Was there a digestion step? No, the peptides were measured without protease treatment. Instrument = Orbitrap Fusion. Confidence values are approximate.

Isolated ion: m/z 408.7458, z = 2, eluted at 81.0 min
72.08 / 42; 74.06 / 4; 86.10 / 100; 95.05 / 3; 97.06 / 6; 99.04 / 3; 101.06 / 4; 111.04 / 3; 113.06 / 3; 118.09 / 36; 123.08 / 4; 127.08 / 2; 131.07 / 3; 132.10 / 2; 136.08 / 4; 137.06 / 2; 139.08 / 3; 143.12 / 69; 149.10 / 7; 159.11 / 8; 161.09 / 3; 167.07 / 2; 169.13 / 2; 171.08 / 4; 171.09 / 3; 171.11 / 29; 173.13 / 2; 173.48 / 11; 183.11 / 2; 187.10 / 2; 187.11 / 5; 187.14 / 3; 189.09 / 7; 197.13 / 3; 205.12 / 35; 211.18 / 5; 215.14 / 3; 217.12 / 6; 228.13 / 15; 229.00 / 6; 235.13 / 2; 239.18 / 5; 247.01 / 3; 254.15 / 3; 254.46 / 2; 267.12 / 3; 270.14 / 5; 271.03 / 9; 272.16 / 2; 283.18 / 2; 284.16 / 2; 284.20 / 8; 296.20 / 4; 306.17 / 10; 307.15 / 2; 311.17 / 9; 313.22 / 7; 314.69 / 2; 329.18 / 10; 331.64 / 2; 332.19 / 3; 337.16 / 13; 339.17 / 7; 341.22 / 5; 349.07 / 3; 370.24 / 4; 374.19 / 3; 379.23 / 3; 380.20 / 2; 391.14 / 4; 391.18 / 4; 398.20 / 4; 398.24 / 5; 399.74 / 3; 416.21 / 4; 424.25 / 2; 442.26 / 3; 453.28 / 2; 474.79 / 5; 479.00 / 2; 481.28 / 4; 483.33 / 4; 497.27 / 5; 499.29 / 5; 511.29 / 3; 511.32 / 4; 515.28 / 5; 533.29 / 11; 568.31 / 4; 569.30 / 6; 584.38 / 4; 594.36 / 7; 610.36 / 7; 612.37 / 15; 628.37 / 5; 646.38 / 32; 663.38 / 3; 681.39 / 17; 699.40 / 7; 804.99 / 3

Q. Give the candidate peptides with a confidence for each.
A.
1) GIIGGLTSV (prob. 0.99)

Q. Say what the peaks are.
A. Imm-V at 72.08, Imm-T at 74.06, Imm-L/I at 86.10, y1 at 118.09, a2 at 143.12, TS-CO internal at 161.09, TS-H2O internal at 171.08, b2 at 171.11, y2-H2O at 187.11, LT-CO internal at 187.14, TS internal at 189.09, LT-H2O internal at 197.13, y2 at 205.12, LT internal at 215.14, IGG internal at 228.13, GLT-H2O internal at 254.15, GLT internal at 272.16, b3 at 284.20, y3 at 306.17, a4 at 313.22, GGLT internal at 329.18, b4 at 341.22, a5 at 370.24, b5 at 398.24, p-H2O++ at 399.74, a6 at 483.33, b6 at 511.32, y6-H2O at 515.28, y6 at 533.29, a7 at 584.38, b7-H2O at 594.36, b7 at 612.37, y7-H2O at 628.37, y7 at 646.38, b8-H2O at 681.39, b8 at 699.40